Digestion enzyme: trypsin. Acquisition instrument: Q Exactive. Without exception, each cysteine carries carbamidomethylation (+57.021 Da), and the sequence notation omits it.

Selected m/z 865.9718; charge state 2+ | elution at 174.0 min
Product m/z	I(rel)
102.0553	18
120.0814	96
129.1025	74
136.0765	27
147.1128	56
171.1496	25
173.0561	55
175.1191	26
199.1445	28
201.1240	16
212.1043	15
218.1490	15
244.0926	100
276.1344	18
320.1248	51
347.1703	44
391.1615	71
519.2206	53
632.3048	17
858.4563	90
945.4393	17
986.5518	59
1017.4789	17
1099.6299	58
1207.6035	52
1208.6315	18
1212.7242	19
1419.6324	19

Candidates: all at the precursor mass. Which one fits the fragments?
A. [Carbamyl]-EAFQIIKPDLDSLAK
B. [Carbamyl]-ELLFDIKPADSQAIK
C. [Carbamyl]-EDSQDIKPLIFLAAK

Answer: A ([Carbamyl]-EAFQIIKPDLDSLAK).

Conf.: fairly high
Marked peaks:
102.06 imm E
120.08 imm F
129.10 y1-18
147.11 y1
173.06 b1
201.12 y2-17
218.15 y2
244.09 b2
276.13 internal-FQ
347.17 internal-AFQ
391.16 b3
519.22 b4
632.30 b5
858.46 y8
986.55 y9
1099.63 y10
1212.72 y11